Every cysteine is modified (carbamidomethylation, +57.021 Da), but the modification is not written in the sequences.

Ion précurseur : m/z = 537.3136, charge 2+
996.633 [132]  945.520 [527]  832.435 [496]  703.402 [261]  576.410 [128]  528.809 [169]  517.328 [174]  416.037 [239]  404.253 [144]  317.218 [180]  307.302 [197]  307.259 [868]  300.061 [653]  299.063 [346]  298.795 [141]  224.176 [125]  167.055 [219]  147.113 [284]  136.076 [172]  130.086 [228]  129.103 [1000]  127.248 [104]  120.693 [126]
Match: KLEGEISGLK
Est. probability: 0.99
Modified residues: none
Matched intensity: 52%
Measured neutral mass: 1072.613 Da
Order not fixed by the main ion series: G4-E5, G8-L9
What each peak is: 129.10 = y1-H2O; 945.52 = y9; 832.44 = y8; 147.11 = y1; 703.40 = y7; 130.09 = y1-NH3; 317.22 = y3; 517.33 = y5; 528.81 = p-NH3²⁺; 404.25 = y4; 224.18 = b2-H2O

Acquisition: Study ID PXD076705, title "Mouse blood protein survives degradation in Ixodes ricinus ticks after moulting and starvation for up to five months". organism=Ixodes ricinus. The sample: material: whole tick protein extract (pooled ticks). The proteins underwent trypsin digestion. MS2 spectra: HCD, acquired on Q Exactive HF.